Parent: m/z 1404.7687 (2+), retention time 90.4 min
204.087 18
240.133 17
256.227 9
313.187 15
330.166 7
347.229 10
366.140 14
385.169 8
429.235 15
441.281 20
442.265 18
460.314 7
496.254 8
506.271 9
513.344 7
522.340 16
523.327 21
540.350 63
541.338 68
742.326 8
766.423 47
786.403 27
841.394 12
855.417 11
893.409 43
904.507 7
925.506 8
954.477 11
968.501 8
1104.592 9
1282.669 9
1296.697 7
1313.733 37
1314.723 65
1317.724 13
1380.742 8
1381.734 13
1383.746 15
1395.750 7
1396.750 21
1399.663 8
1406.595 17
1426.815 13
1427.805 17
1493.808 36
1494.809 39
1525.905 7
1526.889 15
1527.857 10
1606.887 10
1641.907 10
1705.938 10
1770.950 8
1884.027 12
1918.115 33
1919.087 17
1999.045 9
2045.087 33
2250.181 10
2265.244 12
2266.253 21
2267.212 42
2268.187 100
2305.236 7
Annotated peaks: y21 = 2268.187 | y12 = 1314.723 | b5 = 540.350 | b14 isotope = 1494.809 | b14 = 1493.808 | b5-NH3 = 523.327 | b4 = 441.281 | y13 = 1427.805 | b5-H2O = 522.340 | b3 = 313.187 | int(N(deam)ILS) = 429.235 | y14 = 1526.889 | b13 isotope = 1381.734 | y17 = 1884.027 | y21-H2O = 2250.181 | y15 = 1641.907 | y3 = 347.229 | y10 = 1104.592 | y18 = 1999.045 | b13 = 1380.742 | y16 = 1770.950 | y8 = 904.507 | y12-H2O = 1296.697 | int(DIT) = 330.166 | y4 = 460.314 | precursor-NH3++ = 1395.750
Ranking:
- LAQKVPTADLEDVLPLAEDITN(deam)ILSK as its M+1 isotope - 0.30
- LAQ(deam)KVPTADLEDVLPLAEDITN(deam)ILSK - 0.30
- other - 0.40
A deamidated peptide is hard to tell from a heavier isotope of the unmodified one.
Precursor neutral mass: 2807.523 Da (M+1 peak)

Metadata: The sample under study is from Homo sapiens. Conditions of this sample: material: depleted plasma; treatment: adalimumab; clinical group: axial spondyloarthritis, non-responder. Proteolysis was carried out with trypsin. The experiment used Q Exactive HF as its mass spectrometer.